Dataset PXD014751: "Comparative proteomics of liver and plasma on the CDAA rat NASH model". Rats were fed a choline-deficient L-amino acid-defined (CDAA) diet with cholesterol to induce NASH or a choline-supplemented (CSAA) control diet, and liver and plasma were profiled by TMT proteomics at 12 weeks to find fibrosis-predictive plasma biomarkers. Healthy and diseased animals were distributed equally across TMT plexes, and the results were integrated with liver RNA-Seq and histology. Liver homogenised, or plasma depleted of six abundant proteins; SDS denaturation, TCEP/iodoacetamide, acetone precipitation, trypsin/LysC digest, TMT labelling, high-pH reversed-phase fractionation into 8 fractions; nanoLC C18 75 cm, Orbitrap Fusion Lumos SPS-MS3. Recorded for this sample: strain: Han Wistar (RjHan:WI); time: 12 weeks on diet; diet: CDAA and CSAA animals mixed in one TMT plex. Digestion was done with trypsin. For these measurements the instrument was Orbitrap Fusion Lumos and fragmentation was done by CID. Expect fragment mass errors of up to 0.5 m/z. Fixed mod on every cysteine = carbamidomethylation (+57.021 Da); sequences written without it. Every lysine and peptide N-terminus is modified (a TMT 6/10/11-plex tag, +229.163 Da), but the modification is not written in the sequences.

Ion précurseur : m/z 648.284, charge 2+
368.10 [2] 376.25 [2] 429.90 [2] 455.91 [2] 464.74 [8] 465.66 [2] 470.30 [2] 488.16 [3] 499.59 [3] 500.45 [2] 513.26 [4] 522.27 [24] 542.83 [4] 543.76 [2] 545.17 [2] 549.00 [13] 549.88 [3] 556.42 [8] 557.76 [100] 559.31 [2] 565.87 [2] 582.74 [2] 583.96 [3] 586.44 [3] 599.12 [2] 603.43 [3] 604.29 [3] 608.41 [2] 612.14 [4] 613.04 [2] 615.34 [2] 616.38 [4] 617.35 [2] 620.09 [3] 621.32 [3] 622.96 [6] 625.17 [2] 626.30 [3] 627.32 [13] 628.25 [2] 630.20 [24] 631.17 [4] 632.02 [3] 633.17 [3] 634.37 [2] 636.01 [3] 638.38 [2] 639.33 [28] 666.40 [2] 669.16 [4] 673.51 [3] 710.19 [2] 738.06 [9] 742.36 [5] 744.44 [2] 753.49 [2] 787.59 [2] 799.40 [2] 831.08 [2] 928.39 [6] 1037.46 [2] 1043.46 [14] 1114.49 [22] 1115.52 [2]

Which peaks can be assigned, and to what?
- 368.10: y3 +DAY
- 669.16: y6 +DGE
- 556.42: b2 +YY
- 627.32: b3 +A
- 742.36: b4 +D
- 799.40: b5 +G
- 928.39: b6 +E
- 1043.46: b7 +D
- 1114.49: b8 +A
- 639.33: parent-H2O++
- 628.25: b3 iso1
- 1115.52: b8 iso1

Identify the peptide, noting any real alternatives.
{"YYADGEDAY": "99%"}

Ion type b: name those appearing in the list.
b2, b3, b4, b5, b6, b7 and b8.

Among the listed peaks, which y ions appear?
y3 and y6.

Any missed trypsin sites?
There are none.